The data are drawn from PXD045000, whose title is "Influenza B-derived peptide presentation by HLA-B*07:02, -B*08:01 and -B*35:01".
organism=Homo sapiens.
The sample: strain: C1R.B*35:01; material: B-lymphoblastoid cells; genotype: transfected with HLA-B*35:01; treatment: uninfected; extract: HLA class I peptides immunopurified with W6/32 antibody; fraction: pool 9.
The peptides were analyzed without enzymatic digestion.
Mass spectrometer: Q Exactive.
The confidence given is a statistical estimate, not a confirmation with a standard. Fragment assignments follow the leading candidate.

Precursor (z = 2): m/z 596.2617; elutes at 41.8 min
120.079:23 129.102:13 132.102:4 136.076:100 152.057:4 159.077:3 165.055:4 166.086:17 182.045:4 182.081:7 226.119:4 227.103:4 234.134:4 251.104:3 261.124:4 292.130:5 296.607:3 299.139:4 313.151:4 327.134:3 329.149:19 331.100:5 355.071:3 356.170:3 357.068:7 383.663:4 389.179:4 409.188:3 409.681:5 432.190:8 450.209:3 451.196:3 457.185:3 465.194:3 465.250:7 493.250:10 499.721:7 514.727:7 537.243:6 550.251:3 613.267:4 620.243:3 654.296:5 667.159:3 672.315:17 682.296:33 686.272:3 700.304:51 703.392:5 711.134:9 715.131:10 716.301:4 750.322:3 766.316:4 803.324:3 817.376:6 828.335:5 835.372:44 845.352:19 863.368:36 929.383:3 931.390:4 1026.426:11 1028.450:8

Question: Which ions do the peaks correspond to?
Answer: {"166.086": "y1 +F", "329.149": "y2 +Y", "716.301": "y5 +HSY", "803.324": "y6 +S", "931.390": "y7 +Q", "1028.450": "y8 +P", "514.727": "y8(2+)", "261.124": "b2 +YP", "389.179": "b3 +Q", "613.267": "b5 +SH", "700.304": "b6 +S", "863.368": "b7 +Y", "432.190": "b7(2+)", "1026.426": "b8 +Y", "682.296": "b6-H2O", "845.352": "b7-H2O", "835.372": "a7", "226.119": "int(PQ)", "251.104": "int(SY)", "299.139": "int(YY-CO)", "313.151": "int(PQS)", "327.134": "int(YY)", "450.209": "int(PQSH)", "537.243": "int(PQSHS)", "120.079": "Imm-F", "136.076": "Imm-Y"}

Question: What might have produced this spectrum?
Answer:
* YPQSHSYYF - 0.99

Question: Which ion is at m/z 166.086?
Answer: mz=166.086; ion=y1; description=the last residue (F), charge 1+

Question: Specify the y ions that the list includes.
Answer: y1, y2, y5, y6, y7 and y8.